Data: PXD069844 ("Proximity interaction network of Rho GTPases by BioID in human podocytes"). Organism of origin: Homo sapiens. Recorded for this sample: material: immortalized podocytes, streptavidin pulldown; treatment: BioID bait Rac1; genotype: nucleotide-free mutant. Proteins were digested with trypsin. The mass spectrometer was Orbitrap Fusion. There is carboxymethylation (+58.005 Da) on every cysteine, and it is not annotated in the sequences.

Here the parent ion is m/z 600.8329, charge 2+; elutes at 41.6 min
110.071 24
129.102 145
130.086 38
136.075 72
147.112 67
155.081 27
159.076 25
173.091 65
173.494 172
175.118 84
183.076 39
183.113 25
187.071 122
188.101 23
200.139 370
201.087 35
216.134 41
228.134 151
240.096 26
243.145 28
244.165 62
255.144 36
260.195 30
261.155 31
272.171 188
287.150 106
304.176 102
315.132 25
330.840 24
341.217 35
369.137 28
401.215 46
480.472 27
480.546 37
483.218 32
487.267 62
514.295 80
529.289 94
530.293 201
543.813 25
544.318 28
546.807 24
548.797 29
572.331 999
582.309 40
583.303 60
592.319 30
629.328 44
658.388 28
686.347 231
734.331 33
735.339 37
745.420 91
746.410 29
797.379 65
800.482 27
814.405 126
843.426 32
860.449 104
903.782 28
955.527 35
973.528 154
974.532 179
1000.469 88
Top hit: NILDSKPTANK
Reliability: secure, 99%
Could also be: n/a
Modified residues: none | Formula: C51H89N15O18 | Theoretical neutral mass: 1199.6510 Da | Cleavages seen: 8 of 10 | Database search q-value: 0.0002 | Taxon: Homo sapiens
Assignments: 147.112 (y1); 261.155 (y2); 530.293 (y5); 658.388 (y6); 745.420 (y7); 860.449 (y8); 973.528 (y9); 487.267 (y9^2); 543.813 (y10^2); 228.134 (b2); 341.217 (b3); 129.102 (y1-H2O); 130.086 (y1-NH3); 243.145 (y2-H2O); 843.426 (y8-NH3); 955.527 (y9-H2O); 200.139 (a2); 592.319 (precursor-NH3^2); 544.318 (y10^2 13C); 974.532 (y9 13C)
Another precursor seems to contribute: EAGEQGDIEPR/2 at m/z 600.78, with 175.118 (y1); 201.087 (b2); 272.171 (y2); 401.215 (y3); 514.295 (y4); 629.328 (y5); 686.347 (y6); 814.405 (y7); 1000.469 (y9)